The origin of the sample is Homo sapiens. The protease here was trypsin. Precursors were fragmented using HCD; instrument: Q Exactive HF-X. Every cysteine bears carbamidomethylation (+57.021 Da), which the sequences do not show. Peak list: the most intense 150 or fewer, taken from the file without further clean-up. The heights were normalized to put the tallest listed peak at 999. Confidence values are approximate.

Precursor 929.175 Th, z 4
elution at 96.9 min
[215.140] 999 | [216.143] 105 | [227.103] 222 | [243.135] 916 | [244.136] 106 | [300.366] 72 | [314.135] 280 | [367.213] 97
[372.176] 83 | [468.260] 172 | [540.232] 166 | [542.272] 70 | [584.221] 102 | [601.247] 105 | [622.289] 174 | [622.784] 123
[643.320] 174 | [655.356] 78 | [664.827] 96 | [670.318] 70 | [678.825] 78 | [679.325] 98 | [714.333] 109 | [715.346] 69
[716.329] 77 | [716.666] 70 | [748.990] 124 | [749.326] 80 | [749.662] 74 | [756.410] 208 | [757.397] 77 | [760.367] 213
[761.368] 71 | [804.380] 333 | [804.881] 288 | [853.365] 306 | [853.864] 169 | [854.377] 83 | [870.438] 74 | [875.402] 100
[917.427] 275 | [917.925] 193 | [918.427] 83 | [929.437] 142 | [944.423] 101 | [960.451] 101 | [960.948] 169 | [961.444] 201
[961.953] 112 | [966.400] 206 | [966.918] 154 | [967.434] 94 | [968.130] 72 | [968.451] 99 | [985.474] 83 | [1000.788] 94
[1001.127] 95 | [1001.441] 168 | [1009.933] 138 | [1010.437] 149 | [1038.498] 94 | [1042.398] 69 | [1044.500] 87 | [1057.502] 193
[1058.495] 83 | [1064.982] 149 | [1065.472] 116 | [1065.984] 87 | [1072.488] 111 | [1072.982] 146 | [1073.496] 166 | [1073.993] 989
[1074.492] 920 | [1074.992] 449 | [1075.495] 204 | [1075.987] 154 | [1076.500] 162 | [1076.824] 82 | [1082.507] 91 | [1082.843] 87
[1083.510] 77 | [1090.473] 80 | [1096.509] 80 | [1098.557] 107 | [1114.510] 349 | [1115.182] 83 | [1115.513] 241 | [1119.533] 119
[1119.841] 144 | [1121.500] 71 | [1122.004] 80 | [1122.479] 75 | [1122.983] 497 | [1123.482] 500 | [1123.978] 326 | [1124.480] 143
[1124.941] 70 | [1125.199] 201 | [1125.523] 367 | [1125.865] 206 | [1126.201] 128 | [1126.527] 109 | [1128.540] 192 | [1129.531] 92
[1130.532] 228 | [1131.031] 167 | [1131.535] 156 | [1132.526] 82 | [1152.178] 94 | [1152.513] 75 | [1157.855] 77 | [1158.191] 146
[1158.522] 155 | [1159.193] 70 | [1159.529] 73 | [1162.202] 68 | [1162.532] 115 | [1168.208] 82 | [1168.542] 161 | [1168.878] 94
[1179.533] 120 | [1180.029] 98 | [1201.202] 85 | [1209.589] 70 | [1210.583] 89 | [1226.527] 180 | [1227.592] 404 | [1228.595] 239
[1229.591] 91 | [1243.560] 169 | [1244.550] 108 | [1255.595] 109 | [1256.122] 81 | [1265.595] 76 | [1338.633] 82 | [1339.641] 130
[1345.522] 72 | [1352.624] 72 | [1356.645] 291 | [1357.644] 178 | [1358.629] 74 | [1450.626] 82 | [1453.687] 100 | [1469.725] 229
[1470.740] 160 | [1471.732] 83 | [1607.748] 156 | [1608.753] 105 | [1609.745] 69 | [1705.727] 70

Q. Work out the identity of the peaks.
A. [(215.14, "a2"), (216.14, "a2 isotope"), (227.10, "internal-PE"), (243.14, "b2"), (244.14, "b2 isotope"), (314.14, "internal-PES"), (367.21, "y3"), (372.18, "b3"), (468.26, "y4"), (540.23, "internal-PESPE"), (542.27, "internal-YQHL"), (584.22, "b5-NH3"), (601.25, "b5"), (622.29, "b10^2+"), (670.32, "b11-NH3^2+"), (678.83, "b11^2+"), (679.33, "b11^2+ isotope"), (714.33, "b6"), (748.99, "y20^3+"), (749.33, "y20^3+ isotope"), (749.66, "y20^3+ 2nd isotope"), (760.37, "y6"), (761.37, "y6 isotope"), (804.38, "y15-H3PO4^2+"), (804.88, "y15-H3PO4^2+ isotope"), (853.37, "y15^2+"), (853.86, "y15^2+ isotope"), (875.40, "y7"), (917.43, "y17-H3PO4^2+"), (917.93, "y17-H3PO4^2+ isotope"), (918.43, "y17-H3PO4^2+ 2nd isotope"), (944.42, "y8-H3PO4"), (960.95, "y18-H3PO4^2+"), (961.44, "y18-H3PO4^2+ isotope"), (961.95, "y18-H3PO4^2+ 2nd isotope"), (1000.79, "y26^3+"), (1001.13, "y26^3+ isotope"), (1009.93, "y18^2+"), (1010.44, "y18^2+ isotope"), (1038.50, "y27^3+"), (1042.40, "y8"), (1057.50, "y9-H3PO4"), (1073.99, "y20-H3PO4^2+"), (1074.49, "y20-H3PO4^2+ isotope"), (1074.99, "y20-H3PO4^2+ 2nd isotope"), (1075.50, "y20-H3PO4^2+ 3rd isotope"), (1122.98, "y20^2+"), (1123.48, "y20^2+ isotope"), (1123.98, "y20^2+ 2nd isotope"), (1124.48, "y20^2+ 3rd isotope"), (1128.54, "y10-H3PO4"), (1130.53, "y21-H3PO4^2+"), (1131.03, "y21-H3PO4^2+ isotope"), (1131.54, "y21-H3PO4^2+ 2nd isotope"), (1157.86, "y30^3+"), (1158.19, "y30^3+ isotope"), (1158.52, "y30^3+ 2nd isotope"), (1179.53, "y21^2+"), (1180.03, "y21^2+ isotope"), (1226.53, "y10"), (1243.56, "b10"), (1255.60, "y23-H3PO4^2+"), (1265.60, "y11-H3PO4"), (1338.63, "b11-H2O"), (1339.64, "b11-H2O isotope"), (1352.62, "y12-H3PO4"), (1356.65, "b11"), (1357.64, "b11 isotope"), (1450.63, "y12"), (1469.73, "b12"), (1470.74, "b12 isotope"), (1471.73, "b12 2nd isotope"), (1607.75, "y15-H3PO4"), (1608.75, "y15-H3PO4 isotope"), (1609.75, "y15-H3PO4 2nd isotope"), (1705.73, "y15")]

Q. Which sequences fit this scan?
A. IEEDNLTYQHLLPESPEPSASHALS(ph)DYETSEK(+4) - 99%

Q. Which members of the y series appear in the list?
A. y3, y4, y6, y7, y8, y10, y12, y15, y18, y20, y21, y26, y27 and y30.

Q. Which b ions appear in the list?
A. b2, b3, b5, b6, b10, b11 and b12.

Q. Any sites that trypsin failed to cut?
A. Zero.